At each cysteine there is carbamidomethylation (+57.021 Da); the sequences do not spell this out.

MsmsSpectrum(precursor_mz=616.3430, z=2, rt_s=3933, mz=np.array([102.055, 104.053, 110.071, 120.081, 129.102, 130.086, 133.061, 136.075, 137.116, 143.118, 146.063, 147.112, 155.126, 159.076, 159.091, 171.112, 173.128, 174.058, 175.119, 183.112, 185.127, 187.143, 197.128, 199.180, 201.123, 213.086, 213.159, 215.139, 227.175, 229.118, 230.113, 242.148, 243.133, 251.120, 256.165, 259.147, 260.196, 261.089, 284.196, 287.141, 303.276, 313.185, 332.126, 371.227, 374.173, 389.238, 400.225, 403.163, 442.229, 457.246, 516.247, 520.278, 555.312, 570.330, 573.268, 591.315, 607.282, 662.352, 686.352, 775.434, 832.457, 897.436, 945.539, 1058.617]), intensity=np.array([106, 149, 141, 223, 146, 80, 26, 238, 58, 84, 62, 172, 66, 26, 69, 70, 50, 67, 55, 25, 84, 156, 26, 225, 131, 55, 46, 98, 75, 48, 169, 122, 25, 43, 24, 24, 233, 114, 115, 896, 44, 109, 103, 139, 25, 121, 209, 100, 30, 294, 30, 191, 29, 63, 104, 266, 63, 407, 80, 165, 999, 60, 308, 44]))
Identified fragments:
imm(E) 102.055
imm(M) 104.053
y1-H2O 129.102
y1-NH3 130.086
internal LG-CO 143.118
a1 146.063
y1 147.112
internal LG 171.112
b1 174.058
internal LA 185.127
internal LL-CO 199.180
internal EL-CO 215.139
internal LL 227.175
internal GLA 242.148
internal EL 243.133
internal LAA 256.165
a2 259.147
y2 260.196
internal ME 261.089
internal LLG 284.196
b2 287.141
internal GLAA 313.185
internal AME 332.126
y3-H2O 371.227
internal MEL 374.173
y3 389.238
b3 400.225
internal AAME 403.163
b4 457.246
y4 520.278
b5 570.330
y5 591.315
y6 662.352
y7 775.434
y8 832.457
y9 945.539
y10 1058.617
Candidates:
  [Acetyl]-MLLGLAAMELK, probability 99%
Modifications: acetylation on the N-terminus
Explained intensity: 76%
Taxon: Homo sapiens
Observed mass: 1230.671 Da

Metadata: The material is from Homo sapiens. The protease here was trypsin. Dissociation method: HCD.